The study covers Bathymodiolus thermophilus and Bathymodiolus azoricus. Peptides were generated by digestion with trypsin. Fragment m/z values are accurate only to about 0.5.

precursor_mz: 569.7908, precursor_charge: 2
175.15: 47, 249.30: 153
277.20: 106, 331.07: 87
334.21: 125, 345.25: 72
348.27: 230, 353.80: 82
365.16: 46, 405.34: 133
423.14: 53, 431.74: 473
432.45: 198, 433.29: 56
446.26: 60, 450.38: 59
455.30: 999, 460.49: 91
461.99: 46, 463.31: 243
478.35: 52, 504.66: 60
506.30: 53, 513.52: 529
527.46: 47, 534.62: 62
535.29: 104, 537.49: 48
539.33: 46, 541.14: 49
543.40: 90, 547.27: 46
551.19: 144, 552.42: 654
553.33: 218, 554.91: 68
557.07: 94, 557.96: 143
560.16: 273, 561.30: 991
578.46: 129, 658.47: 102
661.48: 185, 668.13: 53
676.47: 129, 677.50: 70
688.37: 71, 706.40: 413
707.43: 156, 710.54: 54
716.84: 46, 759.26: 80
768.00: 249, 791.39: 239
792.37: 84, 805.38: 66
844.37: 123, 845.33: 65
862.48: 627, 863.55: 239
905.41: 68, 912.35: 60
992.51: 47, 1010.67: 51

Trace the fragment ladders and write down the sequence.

The uncharged mass of the precursor at m/z 569.7908 (2+) is 1137.567 Da.

y series (read from the C-terminus; start 19.018, water plus a proton):
y 348.27: +329.25 = a gap, not read here
y 463.31: +115.04 = D
y 706.40: +243.09 = a gap that fits D + K/Q, or E + N, or G + W, or R + S (order open)
y 805.38: +98.98 = V
y 862.48: +57.10 = G
Delta (MH+ - last y): 276.09 = a gap that fits E + F, or E + M(+15.99), or L/I + Y (order open)

With a proton (1.007) as the starting point, the b ladder from the N-terminus reads:
b2 277.20: +276.19 = a gap that fits E + F, or E + M(+15.99), or L/I + Y (order open)
b3 334.21: +57.01 = G
b4 433.29: +99.08 = V
b6 676.47: +243.18 = a gap that fits D + K/Q, or E + N, or G + W, or R + S (order open)
b7 791.39: +114.92 = D
b8 905.41: +114.02 = N
b9 992.51: +87.10 = S
Beyond the last b ion, up to the whole peptide (MH+, less water): 128.05 = K/Q

Reading, N- to C-terminus: <276.19>GV<243.18>DNS(K/Q) (unresolved stretches are given as masses).

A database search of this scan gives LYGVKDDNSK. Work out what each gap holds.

The gap of 276.19 is LY, calculated 276.147.
The gap of 243.18 is KD, calculated 243.122.
Peptide mass: 1137.567 Da (calculated).

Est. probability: 99%
Assigned peaks: 249.30 a(2), 277.20 b(2), 334.21 b(3), 348.27 y(3), 353.80 y(6)^2, 405.34 a(4), 431.74 y(8)^2, 433.29 b(4), 446.26 y(4)-NH3, 463.31 y(4), 513.52 y(9)^2, 543.40 b(5)-H2O, 658.47 b(6)-H2O, 676.47 b(6), 677.50 b(6) 13C, 688.37 y(6)-H2O, 706.40 y(6), 707.43 y(6) 13C, 791.39 b(7), 792.37 b(7) 13C, 805.38 y(7), 862.48 y(8), 863.55 y(8) 13C, 905.41 b(8), 992.51 b(9)